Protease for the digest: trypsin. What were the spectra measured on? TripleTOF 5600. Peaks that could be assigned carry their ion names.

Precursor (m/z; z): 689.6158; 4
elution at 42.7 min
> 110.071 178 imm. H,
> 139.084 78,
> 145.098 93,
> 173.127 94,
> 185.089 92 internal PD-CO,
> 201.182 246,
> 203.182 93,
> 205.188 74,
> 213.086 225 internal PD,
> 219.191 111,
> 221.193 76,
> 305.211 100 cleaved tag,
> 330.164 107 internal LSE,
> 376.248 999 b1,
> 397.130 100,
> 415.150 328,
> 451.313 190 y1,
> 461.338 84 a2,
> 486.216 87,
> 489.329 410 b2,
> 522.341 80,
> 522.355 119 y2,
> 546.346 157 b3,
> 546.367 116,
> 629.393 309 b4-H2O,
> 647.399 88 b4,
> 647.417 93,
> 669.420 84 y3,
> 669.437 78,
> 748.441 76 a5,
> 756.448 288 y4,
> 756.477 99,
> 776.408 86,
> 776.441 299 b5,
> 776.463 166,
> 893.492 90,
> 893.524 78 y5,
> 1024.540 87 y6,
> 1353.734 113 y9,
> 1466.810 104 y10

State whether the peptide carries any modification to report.
Yes, it has an iTRAQ 8-plex tag on the N-terminus and an iTRAQ 8-plex tag on K20.

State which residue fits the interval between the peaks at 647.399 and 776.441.
A difference of 129.042 is observed; it matches glutamate (E), residue mass 129.043.

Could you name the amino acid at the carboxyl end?
Lysine (K)

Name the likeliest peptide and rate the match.
(+304.21)-AIGTEPDSDVLSEIMHSFAK(+304.21)
Confidence: confident

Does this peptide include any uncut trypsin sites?
Zero missed sites.

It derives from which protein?
Importin N-terminal domain-containing protein (IPO5, A0ABI7YHW3), residues 774 to 793.

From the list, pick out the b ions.
b1, b2, b3, b4 and b5.

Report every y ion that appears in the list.
y1, y2, y3, y4, y5, y6, y9 and y10.